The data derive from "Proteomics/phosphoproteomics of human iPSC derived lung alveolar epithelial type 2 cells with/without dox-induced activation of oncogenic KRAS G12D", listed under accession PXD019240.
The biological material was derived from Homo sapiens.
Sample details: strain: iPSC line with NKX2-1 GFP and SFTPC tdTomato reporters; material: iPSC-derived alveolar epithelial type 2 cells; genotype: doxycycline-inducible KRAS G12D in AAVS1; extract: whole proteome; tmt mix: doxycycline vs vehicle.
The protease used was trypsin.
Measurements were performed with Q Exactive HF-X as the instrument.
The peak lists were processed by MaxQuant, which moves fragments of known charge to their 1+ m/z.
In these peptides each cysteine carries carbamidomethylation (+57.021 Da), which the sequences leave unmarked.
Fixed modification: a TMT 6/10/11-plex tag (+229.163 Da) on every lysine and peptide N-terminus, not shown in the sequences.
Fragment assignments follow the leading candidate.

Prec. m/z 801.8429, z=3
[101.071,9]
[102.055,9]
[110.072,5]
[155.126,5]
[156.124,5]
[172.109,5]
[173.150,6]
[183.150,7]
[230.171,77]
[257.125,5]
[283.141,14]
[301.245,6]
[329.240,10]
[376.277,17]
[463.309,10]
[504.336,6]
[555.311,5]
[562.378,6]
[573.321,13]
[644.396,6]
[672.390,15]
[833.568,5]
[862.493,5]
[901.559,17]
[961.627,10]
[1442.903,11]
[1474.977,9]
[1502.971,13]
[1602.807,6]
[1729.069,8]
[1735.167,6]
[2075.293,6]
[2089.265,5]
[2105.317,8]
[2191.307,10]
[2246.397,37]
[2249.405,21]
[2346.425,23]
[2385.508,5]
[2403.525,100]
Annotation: 376.277: y(1) +K | 463.309: y(2) +S | 562.378: y(3) +V | 901.559: y(6) +PEI | 1442.903: y(9) +PSK | 2075.293: y(12) +FKQ | 329.240: b(1) +V | 833.568: b(3) +FK | 961.627: b(4) +Q | 1502.971: b(7) +PSK | 1729.069: b(9) +PE | 301.245: a(1) | 1474.977: a(7) | 2403.525: precursor | 101.071: immonium Q | 102.055: immonium E | 230.171: intact tag
Top candidate: VFKQPSKPEIVSK (99%)
Chemical formula: C101[13C]16H195N21[15N]4O27 | Error: -0.2 ppm | Matched intensity: 59% | Bond coverage: 8 of 12 | Organism: Homo sapiens | Order not shown by the fragments: F2-K3, P5-K7, P8-E9